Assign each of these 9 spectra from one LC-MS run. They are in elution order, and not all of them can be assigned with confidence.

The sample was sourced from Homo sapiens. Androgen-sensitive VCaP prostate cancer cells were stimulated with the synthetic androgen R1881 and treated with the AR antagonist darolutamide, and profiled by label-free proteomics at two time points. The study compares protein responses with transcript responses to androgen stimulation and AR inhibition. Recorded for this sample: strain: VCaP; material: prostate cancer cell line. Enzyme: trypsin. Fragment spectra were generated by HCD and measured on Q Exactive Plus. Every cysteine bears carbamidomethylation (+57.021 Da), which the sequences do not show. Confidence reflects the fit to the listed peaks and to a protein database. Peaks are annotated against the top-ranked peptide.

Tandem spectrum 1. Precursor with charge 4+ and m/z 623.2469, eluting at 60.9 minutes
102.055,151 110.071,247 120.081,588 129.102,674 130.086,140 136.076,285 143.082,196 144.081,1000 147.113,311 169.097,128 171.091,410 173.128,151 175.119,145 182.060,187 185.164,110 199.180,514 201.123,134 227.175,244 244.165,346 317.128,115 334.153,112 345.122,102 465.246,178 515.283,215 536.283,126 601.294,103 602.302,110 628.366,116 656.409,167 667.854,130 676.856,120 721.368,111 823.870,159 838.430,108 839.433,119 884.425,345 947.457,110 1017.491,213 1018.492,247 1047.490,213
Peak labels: -
Likeliest peptide: none found

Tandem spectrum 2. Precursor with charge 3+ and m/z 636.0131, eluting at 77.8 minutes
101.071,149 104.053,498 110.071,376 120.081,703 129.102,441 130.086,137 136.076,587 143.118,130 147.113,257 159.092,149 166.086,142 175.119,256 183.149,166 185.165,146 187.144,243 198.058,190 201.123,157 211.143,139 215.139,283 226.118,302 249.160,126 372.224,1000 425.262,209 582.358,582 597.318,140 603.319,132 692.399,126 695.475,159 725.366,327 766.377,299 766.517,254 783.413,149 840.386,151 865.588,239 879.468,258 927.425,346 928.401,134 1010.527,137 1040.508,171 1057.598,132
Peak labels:
101.071,imm Q
104.053,imm M
129.102,y1-H2O
130.086,y1-NH3
136.076,imm Y
147.113,y1
372.224,y3
582.358,y5
603.319,b5
766.377,b6
879.468,b7
1010.527,y9-NH3
Likeliest peptide: M(+15.99)KDVLYLMNSIPLPQK (90%)
Monoisotopic mass: 1905.0104 Da
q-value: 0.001

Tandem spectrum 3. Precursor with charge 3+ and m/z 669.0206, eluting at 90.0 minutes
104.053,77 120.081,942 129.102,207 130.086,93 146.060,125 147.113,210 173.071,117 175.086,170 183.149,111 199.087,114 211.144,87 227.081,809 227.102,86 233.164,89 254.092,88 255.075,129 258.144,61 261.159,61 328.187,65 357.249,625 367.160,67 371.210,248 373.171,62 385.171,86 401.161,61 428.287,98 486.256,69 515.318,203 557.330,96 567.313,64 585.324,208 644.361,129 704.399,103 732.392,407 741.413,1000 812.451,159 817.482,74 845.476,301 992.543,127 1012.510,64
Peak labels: -
Likeliest peptide: not identified

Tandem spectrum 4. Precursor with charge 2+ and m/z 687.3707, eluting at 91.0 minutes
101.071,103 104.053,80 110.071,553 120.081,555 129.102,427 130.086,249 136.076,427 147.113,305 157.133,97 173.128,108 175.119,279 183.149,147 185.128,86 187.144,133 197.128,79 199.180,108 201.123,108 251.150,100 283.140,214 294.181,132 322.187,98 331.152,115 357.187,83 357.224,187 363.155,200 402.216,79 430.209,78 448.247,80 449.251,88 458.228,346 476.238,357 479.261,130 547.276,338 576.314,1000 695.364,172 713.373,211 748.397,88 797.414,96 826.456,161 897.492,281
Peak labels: -
Likeliest peptide: unknown

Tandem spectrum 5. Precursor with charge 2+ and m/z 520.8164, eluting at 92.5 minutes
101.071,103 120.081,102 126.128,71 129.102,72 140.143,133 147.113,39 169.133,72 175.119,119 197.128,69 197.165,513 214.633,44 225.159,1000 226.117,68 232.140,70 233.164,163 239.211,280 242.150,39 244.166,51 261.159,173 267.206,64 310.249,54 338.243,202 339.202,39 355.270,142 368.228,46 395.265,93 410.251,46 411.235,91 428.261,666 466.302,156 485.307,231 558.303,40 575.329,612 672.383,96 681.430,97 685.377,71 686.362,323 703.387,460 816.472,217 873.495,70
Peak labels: -
Likeliest peptide: no peptide assigned

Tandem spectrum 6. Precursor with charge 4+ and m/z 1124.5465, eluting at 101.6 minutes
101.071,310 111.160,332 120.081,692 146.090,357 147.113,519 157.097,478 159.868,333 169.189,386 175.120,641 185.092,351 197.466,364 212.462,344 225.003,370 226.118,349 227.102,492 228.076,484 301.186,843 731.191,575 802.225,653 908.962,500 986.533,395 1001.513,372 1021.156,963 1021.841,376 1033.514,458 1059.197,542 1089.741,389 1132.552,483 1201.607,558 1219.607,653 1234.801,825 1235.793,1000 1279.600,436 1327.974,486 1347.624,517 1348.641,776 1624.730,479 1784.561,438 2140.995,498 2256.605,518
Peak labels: -
Likeliest peptide: no peptide assigned

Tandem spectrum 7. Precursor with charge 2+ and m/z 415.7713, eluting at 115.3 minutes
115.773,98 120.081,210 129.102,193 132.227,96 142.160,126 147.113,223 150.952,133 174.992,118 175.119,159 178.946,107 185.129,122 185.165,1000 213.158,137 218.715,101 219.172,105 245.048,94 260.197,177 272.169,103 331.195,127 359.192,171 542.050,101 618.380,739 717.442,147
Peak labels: -
Likeliest peptide: unassigned

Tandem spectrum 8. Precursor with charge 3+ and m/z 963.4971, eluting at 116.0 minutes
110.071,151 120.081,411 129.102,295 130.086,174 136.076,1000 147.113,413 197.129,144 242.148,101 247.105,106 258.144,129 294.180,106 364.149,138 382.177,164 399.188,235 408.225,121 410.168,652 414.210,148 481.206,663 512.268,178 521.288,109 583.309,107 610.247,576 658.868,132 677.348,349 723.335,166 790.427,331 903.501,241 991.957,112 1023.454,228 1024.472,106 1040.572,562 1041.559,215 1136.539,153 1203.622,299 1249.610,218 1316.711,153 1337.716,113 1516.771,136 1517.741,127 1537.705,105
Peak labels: -
Likeliest peptide: no peptide assigned

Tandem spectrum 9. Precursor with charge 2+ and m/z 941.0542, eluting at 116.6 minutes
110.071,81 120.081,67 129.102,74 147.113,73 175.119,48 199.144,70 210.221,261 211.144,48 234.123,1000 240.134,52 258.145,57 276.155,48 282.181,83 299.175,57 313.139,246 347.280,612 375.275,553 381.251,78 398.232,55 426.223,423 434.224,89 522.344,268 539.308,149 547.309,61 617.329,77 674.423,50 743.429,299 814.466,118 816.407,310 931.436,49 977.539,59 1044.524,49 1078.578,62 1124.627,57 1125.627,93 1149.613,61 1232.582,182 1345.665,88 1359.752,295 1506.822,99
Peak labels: -
Likeliest peptide: unassigned